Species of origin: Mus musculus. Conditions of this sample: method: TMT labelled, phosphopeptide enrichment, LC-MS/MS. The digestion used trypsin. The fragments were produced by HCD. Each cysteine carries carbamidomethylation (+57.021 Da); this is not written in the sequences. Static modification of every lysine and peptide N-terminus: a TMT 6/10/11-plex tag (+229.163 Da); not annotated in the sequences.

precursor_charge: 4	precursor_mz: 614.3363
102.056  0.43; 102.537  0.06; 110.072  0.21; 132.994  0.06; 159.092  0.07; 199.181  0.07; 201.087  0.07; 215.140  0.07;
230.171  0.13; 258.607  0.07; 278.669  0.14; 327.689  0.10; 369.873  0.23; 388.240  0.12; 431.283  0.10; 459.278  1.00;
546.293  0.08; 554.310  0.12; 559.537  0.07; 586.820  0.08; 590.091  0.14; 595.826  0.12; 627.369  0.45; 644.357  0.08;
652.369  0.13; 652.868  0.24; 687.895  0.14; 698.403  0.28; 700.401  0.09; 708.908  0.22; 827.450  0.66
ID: ASAPAAEILLT[Phospho]PAREERPPR (prob. 0.99)
Molecular formula: C101[13C]4H178N30[15N]O34P; Calculated mass: 2453.2995 Da; Cleavages seen: 7 of 19; Species: Mus musculus; Specificity: one end was not made by the enzyme; Order not shown by the fragments: A1-S2, P4-A5, I8-T11, P12-E15, E16-R20
Fragment annotation: 102.056 = imm. E; 201.087 = internal-AE; 230.171 = tag ion; 327.689 = y5^2; 369.873 = y9^3; 388.240 = b2; 431.283 = a3; 459.278 = b3; 554.310 = y9^2; 595.826 = y10-98^2; 627.369 = b5; 652.369 = y11-98^2; 698.403 = b6; 708.908 = y12-98^2; 827.450 = b7